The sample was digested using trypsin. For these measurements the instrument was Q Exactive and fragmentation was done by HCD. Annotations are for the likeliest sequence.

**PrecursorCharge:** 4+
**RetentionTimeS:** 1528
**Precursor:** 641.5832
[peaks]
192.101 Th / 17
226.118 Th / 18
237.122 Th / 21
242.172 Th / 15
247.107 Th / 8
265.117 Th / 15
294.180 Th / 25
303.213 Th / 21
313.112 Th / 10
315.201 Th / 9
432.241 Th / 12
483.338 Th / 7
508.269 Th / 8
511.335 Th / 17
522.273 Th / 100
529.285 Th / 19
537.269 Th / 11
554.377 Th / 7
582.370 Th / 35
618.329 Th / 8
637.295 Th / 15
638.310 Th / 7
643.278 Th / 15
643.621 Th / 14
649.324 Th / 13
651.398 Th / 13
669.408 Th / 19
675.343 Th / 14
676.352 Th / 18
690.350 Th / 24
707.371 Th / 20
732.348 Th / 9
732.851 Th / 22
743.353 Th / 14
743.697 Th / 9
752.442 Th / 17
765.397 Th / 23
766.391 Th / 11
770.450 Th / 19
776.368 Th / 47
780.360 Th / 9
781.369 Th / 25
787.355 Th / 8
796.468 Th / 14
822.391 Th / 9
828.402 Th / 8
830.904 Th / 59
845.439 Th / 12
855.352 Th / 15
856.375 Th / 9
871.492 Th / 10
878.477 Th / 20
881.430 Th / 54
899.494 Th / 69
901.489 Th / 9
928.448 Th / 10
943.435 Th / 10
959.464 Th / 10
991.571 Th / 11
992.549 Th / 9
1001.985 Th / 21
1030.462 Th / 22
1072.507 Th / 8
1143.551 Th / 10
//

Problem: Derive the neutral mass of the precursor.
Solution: Mass (neutral) 2562.304 Da, computed as (m/z − 1.00728) × 4.

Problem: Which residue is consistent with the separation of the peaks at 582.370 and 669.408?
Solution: The observed gap, 87.038, agrees with the residue mass of serine (S), 87.032.

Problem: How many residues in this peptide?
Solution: 23 amino acid residues.

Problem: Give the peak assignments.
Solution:
y2: 294.180
y4: 522.273
y5: 637.295
y6: 765.397
y7: 878.477
y8: 991.571
y12++: 675.343
y13++: 732.851
y14++: 776.368
b4: 511.335
b5: 582.370
b6: 669.408
b7: 770.450
b8: 899.494
b6-H2O: 651.398
b7-H2O: 752.442
a4: 483.338
a5: 554.377
a8: 871.492

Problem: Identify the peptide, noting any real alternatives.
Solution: IRQIASTELSDDGDALIKDPMFK 0.99

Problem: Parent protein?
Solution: Acyl-CoA dehydrogenase (CCNA_01368, A0A0H3C7R5), residues 266 to 288.

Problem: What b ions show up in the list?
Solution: b4, b5, b6, b7 and b8.